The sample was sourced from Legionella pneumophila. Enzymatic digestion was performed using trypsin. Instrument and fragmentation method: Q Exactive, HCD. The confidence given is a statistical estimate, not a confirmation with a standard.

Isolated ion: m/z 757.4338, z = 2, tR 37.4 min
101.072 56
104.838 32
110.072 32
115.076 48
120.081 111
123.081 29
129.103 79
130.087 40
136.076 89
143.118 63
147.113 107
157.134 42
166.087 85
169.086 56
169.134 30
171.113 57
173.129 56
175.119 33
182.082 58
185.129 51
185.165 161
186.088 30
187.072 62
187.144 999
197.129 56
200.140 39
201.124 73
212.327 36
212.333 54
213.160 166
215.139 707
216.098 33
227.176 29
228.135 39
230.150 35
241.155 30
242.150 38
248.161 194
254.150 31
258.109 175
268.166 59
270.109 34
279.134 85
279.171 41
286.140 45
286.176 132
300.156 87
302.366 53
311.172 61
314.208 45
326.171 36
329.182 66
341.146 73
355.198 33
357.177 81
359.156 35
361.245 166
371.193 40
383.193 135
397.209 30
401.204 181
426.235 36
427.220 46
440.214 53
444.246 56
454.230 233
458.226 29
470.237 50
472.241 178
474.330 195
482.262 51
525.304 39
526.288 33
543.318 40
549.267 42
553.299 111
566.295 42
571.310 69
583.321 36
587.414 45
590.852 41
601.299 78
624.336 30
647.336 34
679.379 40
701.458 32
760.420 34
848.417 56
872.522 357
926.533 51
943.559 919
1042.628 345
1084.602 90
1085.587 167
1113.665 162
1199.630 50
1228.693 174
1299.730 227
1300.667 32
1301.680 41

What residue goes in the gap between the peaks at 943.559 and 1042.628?
The gap equals 99.069 and corresponds to valine (V), which has a residue mass of 99.068.

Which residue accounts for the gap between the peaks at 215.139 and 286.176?
The residue mass of alanine (A) is 71.037, which matches the gap of 71.037.

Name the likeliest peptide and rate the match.
TLADAVANGNILLTK (0.99)

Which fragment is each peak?
mz,ion
129.103,y1-H2O+
130.087,y1-NH3+
143.118,internal AV-CO
147.113,y1+
157.134,internal LA-CO
171.113,internal AV
185.129,internal LA
186.088,internal AN
187.072,internal AD
187.144,a2+
197.129,b2-H2O+
200.140,internal NI-CO
215.139,b2+
227.176,internal IL
228.135,internal NI
230.150,y2-H2O+
242.150,internal AVA
248.161,y2+
258.109,internal ADA
268.166,b3-H2O+
286.140,internal DAV
286.176,b3+
300.156,internal LAD
357.177,internal ADAV
361.245,y3+
371.193,internal LADA
383.193,b4-H2O+
401.204,b4+
444.246,a5+
454.230,b5-H2O+
472.241,b5+
474.330,y4+
543.318,a6+
553.299,b6-H2O+
571.310,b6+
587.414,y5+
624.336,b7-H2O+
701.458,y6+
872.522,y8+
926.533,y9-NH3+
943.559,y9+
1042.628,y10+
1113.665,y11+
1228.693,y12+
1299.730,y13+

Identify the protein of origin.
Tol-Pal system protein TolB (tolB, Q5ZV69), residues 105 to 119.

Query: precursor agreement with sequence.
Compared with the calculated m/z (757.4329), the error amounts to +1.2 ppm.